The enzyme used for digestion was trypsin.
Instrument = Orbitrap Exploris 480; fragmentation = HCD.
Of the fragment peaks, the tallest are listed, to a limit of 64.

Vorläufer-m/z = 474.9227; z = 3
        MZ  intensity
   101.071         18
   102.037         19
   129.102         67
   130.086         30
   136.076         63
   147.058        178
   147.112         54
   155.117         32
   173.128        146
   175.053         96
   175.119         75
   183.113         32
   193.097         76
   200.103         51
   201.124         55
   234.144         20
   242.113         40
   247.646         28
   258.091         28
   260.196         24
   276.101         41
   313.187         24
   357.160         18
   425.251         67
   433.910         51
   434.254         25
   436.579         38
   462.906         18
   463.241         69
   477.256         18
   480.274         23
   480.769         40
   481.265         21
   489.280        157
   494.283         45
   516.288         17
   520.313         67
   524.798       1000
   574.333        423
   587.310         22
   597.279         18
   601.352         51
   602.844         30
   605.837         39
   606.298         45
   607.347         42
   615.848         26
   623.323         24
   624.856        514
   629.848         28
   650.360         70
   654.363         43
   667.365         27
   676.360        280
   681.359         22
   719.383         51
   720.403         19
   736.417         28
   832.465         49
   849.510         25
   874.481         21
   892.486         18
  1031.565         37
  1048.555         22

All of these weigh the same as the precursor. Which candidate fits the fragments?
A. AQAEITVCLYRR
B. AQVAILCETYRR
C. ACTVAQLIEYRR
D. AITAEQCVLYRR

Chosen: C (ACTVAQLIEYRR). Looking at matched b and y ions, we get 5 for A, 5 for B, 13 for C and 4 for D.

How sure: confident
Peak identities: 101.07 = Q immonium | 136.08 = Y immonium | 147.06 = a2 | 173.13 = internal TV-CO | 175.05 = b2 | 175.12 = y1 | 183.11 = internal TV-H2O | 200.10 = internal AQ | 201.12 = internal TV | 247.65 = y3^2+ | 258.09 = b3-H2O | 276.10 = b3 | 313.19 = internal AQL | 357.16 = b4-H2O | 425.25 = y6^2+ | 477.26 = y3-NH3 | 480.27 = y7-H2O^2+ | 480.77 = y7-NH3^2+ | 489.28 = y7^2+ | 494.28 = y3 | 516.29 = y8-NH3^2+ | 524.80 = y8^2+ | 574.33 = y9^2+ | 606.30 = y4-NH3 | 615.85 = y10-H2O^2+ | 623.32 = y4 | 624.86 = y10^2+ | 676.36 = y11^2+ | 719.38 = y5-NH3 | 736.42 = y5 | 832.47 = y6-NH3 | 1031.57 = y8-NH3